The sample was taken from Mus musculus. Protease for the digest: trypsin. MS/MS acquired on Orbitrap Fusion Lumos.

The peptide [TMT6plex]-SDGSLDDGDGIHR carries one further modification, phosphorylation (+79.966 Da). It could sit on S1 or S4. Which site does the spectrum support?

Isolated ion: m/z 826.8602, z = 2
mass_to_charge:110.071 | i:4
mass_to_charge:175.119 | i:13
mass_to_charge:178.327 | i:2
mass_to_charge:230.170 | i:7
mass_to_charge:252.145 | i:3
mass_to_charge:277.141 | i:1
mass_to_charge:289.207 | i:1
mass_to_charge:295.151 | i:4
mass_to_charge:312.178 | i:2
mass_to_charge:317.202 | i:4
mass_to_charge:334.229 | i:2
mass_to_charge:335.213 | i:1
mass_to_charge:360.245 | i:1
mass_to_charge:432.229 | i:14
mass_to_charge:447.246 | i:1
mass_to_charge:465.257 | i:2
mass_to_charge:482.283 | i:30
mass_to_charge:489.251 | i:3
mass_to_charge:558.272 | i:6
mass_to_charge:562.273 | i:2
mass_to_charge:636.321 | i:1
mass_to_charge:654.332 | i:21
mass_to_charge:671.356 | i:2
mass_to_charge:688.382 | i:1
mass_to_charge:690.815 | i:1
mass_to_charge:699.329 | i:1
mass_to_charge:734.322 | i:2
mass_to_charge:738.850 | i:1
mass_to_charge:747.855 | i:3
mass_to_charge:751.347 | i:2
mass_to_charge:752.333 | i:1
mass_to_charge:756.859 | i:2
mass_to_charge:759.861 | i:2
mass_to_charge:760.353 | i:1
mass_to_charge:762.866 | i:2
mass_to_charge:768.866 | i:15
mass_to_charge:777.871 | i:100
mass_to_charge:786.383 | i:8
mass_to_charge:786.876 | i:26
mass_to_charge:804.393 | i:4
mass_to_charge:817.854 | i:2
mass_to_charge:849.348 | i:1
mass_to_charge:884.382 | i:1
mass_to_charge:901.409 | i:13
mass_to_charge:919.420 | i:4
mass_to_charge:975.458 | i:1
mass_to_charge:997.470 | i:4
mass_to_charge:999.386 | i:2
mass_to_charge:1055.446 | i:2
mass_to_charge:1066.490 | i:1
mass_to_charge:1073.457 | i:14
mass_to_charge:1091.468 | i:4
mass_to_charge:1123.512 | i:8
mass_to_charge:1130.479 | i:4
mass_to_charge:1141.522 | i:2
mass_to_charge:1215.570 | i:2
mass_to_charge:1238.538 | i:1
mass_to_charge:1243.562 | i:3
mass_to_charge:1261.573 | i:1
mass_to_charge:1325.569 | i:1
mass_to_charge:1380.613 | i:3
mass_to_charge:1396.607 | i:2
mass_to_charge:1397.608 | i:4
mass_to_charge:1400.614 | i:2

S4 fits b1 at 317.202, b2 at 432.229 and b3 at 489.251; the alternative, S1, fails to. The peptide is [TMT6plex]-SDGS[Phospho]LDDGDGIHR; the site is S4.

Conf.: near certain
Peak labels: 175.119 is y1, 312.178 is y2, 482.283 is y4, 654.332 is y6, 884.382 is y8, 997.470 is y9, 317.202 is b1, 432.229 is b2, 489.251 is b3, 999.386 is b7, 295.151 is y2-NH3, 465.257 is y4-NH3, 636.321 is y6-H2O, 751.347 is y7-H2O, 752.333 is y7-NH3, 1066.490 is y10-H3PO4, 1123.512 is y11-H3PO4, 1238.538 is y12-H3PO4, 558.272 is b4-H3PO4, 671.356 is b5-H3PO4, 786.383 is b6-H3PO4, 901.409 is b7-H3PO4, 1073.457 is b9-H3PO4, 1130.479 is b10-H3PO4, 1243.562 is b11-H3PO4, 1380.613 is b12-H3PO4, 690.815 is b12-H3PO4 2+, 289.207 is a1, 777.871 is precursor-H3PO4 2+, 817.854 is precursor-H2O 2+, 110.071 is immonium H, 230.170 is tag ion